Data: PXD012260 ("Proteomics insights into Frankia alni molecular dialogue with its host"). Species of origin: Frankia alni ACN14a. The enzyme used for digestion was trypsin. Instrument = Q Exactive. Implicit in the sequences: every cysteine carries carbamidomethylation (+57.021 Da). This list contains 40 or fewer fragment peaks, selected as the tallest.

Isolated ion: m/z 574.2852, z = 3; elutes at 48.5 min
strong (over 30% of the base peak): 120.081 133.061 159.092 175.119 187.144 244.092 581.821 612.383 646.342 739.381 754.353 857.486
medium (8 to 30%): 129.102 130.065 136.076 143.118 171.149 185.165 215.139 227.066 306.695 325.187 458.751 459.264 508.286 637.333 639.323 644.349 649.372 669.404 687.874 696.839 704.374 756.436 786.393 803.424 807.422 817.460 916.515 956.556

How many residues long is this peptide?
Length: 14 residues.

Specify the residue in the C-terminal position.
R (arginine).

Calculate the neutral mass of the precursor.
The neutral mass is 1719.834 Da, from (m/z − 1.00728) × 3.

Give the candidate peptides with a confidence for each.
{"DQWEFVITNEAGRR": "99%"}

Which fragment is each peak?
immonium F = 120.08, immonium W = 159.09, y1 = 175.12, IT-CO internal = 187.14, IT internal = 215.14, b2-NH3 = 227.07, b2 = 244.09, y8 2+ = 458.75, y9 2+ = 508.29, y10 2+ = 581.82, y11-H2O 2+ = 637.33, y11 2+ = 646.34, y12 2+ = 739.38, y7-NH3 = 786.39
Probable second peptide in the scan: LGTAPGAVVVTSGPLVAGR/3 at m/z 574.67, with y6 = 612.38, y7 = 669.40, y8 = 756.44, y9 = 857.49, y10 = 956.56